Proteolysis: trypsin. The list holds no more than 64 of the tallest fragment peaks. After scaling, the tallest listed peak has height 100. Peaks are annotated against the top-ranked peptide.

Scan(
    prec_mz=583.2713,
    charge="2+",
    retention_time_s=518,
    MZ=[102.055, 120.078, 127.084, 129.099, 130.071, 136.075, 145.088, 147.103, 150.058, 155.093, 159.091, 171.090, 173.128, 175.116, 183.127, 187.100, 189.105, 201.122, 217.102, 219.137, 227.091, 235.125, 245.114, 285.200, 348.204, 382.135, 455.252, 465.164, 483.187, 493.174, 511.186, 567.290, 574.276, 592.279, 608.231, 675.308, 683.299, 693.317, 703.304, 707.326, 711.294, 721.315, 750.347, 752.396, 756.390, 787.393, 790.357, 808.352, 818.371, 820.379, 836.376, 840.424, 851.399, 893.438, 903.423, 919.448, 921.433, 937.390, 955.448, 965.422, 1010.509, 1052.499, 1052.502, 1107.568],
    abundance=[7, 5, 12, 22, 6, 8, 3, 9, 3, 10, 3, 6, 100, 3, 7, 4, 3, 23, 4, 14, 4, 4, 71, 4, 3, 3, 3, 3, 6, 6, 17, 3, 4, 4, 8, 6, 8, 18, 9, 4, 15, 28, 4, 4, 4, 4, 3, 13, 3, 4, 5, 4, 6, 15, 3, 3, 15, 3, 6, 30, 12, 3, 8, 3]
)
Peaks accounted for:
- y2, 245.114
- y4, 455.252
- y6, 707.326
- y7, 836.376
- y8, 965.422
- b2, 201.122
- b6, 711.294
- b7, 808.352
- b8, 921.433
- y7-H2O, 818.371
- b8-H2O, 903.423
- a2, 173.128
- a6, 683.299
- a8, 893.438
- precursor-H2O++, 574.276
- internal HPI, 348.204
- internal EDH, 382.135
- imm E, 102.055
First choice: TVEEDHPIPE
Certainty: firm, 99%
Molecular formula: C50H76N12O20 | Precursor mass error: -1.6 ppm | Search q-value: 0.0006 | Precursor neutral mass: 1164.528 Da